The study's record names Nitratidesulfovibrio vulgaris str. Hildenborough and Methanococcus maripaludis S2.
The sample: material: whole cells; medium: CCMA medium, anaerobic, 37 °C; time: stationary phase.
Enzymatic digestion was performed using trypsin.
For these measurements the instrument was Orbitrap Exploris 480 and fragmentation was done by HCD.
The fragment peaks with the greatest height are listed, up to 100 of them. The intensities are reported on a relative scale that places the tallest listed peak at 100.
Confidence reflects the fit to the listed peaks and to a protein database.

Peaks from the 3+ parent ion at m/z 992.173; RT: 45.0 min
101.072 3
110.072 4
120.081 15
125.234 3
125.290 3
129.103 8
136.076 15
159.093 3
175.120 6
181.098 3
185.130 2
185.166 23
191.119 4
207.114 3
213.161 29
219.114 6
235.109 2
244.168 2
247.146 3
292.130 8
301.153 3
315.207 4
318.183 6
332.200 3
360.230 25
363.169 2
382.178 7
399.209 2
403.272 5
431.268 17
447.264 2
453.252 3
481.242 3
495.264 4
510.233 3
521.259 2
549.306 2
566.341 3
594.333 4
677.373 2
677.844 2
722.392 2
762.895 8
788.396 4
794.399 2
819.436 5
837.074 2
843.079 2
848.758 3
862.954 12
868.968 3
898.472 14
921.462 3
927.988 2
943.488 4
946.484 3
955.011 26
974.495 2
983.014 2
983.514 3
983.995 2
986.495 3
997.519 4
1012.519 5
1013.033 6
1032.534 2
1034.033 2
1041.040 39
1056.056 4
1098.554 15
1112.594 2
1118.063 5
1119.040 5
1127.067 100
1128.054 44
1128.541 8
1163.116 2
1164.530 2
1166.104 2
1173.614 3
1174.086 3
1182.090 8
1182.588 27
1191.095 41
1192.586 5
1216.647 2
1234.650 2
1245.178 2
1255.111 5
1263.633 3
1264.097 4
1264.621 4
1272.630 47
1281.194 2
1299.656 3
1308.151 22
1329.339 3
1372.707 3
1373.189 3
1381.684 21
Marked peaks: 101.072 [imm Q], 110.072 [imm H], 120.081 [imm F], 136.076 [imm Y], 175.120 [y1], 181.098 [y3^2+], 185.130 [LA internal], 185.166 [a2], 191.119 [FA-CO internal], 207.114 [AY-CO internal], 213.161 [b2], 219.114 [FA internal], 235.109 [AY internal], 247.146 [VF internal], 292.130 [YQ internal], 318.183 [VFA internal], 360.230 [b3], 363.169 [AYQ internal], 382.178 [FAY internal], 403.272 [a4], 431.268 [b4], 521.259 [y9^2+], 566.341 [a5], 594.333 [b5], 677.844 [y12^2+], 722.392 [b6], 762.895 [y14^2+], 819.436 [y15^2+], 862.954 [y16^2+], 898.472 [y17^2+], 921.462 [y26^3+], 955.011 [y18^2+], 986.495 [prec-NH3^3+], 1012.519 [y19^2+], 1032.534 [y20-NH3^2+], 1041.040 [y20^2+], 1098.554 [y21^2+], 1118.063 [y22-H2O^2+], 1127.067 [y22^2+], 1182.090 [y23-H2O^2+], 1182.588 [y23-NH3^2+], 1191.095 [y23^2+], 1263.633 [y24-H2O^2+], 1272.630 [y24^2+], 1308.151 [y25^2+], 1381.684 [y26^2+]
Call: IVFAYQGDGDLASIGLAEIMHAANRGER [secure]
Modifications: none
Molecular formula: C129H204N38O41S
Calculated monoisotopic mass: 2973.4767 Da
Share of listed intensity explained: 74%
Bond coverage: 17 of 27
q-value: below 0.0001